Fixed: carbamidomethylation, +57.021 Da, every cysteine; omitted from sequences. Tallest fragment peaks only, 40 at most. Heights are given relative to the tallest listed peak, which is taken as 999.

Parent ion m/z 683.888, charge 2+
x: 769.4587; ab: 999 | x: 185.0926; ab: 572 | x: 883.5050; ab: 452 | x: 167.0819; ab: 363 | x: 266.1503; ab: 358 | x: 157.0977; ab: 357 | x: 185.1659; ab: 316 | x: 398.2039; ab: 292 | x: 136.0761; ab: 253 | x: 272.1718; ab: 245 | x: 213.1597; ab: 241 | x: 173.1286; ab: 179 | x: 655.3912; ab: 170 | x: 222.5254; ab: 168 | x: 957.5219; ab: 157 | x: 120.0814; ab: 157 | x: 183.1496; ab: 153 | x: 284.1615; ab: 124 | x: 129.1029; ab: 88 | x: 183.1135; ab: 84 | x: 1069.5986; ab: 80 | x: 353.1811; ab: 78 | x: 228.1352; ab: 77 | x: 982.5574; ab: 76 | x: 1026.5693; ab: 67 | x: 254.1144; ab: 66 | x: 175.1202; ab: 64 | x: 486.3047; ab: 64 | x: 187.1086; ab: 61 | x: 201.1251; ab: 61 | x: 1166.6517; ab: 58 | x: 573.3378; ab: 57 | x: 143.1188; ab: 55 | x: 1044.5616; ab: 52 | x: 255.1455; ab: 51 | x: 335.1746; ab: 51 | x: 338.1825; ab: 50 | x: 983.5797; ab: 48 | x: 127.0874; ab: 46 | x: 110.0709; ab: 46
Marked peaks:
- y1, 175.1202
- y2, 272.1718
- y4, 486.3047
- y5, 573.3378
- y7, 769.4587
- y8, 883.5050
- y9, 982.5574
- y10, 1069.5986
- y11, 1166.6517
- b2, 201.1251
- y2-NH3, 255.1455
- b2-H2O, 183.1135
- a2, 173.1286
- internal-PSV-H2O, 266.1503
- internal-PSV, 284.1615
- internal-PSVN, 398.2039
Matches:
* ISPSVNPVSTLPR (99%)
Molecular formula: C60H103N17O19
Theoretical neutral mass: 1365.7616 Da
Bond coverage: 9 of 12
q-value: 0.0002
Protein: non-specific serine/threonine protein kinase (SMACR_05373, A0A8S8ZJI9)
Species: Sordaria macrospora
Observed mass: 1365.761 Da

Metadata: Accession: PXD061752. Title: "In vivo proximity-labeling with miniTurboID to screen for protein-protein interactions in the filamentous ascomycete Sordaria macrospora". Derived from Sordaria macrospora. The sample: material: mycelium, biotin affinity-enriched proteins; medium: Biomalt maize medium. Digestion enzyme: trypsin. Which instrument? Q Exactive HF. Peaks come from MaxQuant's processed lists, in which most multiply charged fragments are given as 1+.